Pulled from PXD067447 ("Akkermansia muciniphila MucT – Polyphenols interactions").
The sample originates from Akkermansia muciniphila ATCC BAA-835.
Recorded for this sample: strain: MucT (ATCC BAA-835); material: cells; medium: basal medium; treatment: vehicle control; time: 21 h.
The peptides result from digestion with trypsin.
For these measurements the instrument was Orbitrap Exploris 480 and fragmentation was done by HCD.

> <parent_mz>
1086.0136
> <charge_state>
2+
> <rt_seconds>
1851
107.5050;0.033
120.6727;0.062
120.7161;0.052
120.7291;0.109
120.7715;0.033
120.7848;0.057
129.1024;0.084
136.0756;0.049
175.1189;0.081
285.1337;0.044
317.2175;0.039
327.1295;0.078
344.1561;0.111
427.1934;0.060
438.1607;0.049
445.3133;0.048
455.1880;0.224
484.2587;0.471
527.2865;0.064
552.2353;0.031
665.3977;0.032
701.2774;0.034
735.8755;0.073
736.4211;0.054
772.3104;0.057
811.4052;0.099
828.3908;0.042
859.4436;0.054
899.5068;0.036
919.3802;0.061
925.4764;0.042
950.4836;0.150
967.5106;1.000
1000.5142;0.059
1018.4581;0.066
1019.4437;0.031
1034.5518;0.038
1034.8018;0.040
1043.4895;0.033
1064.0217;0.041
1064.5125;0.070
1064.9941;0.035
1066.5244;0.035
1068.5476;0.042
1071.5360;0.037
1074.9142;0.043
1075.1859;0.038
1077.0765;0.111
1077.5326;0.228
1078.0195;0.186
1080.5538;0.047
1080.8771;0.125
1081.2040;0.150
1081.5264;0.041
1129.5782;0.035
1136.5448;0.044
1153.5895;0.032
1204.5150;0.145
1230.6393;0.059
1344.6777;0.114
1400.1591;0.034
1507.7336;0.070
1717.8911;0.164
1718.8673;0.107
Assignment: YASSYEAFVADPQYRFTR
Confidence: 90%
Other possibilities: nothing close
Modified residues: none | Formula: C100H139N25O30 | Monoisotopic mass: 2170.0120 Da | Precursor error: +0.3 ppm | Matched intensity: 32% | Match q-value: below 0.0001 | Protein: ErfK/YbiS/YcfS/YnhG family protein (Amuc_0515, B2UNY3) | Location: 39-56 | Measured neutral mass: 2170.013 Da | Stretches of unproven order: Y1-E6, A10-D11, P12-T17
Fragment annotation: 136.08 [imm Y]; 175.12 [y1]; 701.28 [b6]; 735.88 [y12++]; 772.31 [b7]; 919.38 [b8]; 950.48 [y7-NH3]; 967.51 [y7]; 1018.46 [b9]; 1064.51 [y8-H2O]; 1136.54 [y9-NH3]; 1153.59 [y9]; 1204.52 [b11]